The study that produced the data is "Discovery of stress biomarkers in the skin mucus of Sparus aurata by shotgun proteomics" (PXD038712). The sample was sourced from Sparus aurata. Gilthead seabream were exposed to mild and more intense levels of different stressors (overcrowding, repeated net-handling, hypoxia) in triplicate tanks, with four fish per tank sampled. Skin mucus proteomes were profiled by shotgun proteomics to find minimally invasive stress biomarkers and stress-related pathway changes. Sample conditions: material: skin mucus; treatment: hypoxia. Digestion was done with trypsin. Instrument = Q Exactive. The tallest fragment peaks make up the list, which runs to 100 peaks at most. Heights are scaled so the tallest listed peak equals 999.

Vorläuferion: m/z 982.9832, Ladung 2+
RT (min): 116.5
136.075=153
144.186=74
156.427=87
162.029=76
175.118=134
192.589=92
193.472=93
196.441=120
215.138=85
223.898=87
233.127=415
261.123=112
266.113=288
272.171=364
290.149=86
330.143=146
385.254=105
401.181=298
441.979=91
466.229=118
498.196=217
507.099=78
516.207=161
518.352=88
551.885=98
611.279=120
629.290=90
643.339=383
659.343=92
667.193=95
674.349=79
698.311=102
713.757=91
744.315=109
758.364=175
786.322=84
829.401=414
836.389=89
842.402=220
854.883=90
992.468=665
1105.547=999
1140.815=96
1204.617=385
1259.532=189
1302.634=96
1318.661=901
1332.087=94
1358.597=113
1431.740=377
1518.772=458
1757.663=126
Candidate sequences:
- EGPYSINVLYADEEIPR, 0.99
Modified residues: none
Monoisotopic mass: 1963.9527 Da
Cleavages seen: 12 of 16
Species: Sparus aurata
Observed mass: 1963.952 Da
Annotated peaks:
ion	m/z
imm(Y)	136.075
y1+	175.118
int. PY-CO	233.127
int. PY	261.123
b3-H2O+	266.113
y2+	272.171
y3+	385.254
b5-H2O+	516.207
b6-H2O+	629.290
y5+	643.339
int. PYSINV	674.349
b7-NH3+	744.315
y6+	758.364
y7+	829.401
b8-H2O+	842.402
y8+	992.468
y9+	1105.547
y10+	1204.617
y11+	1318.661
y12+	1431.740
y13+	1518.772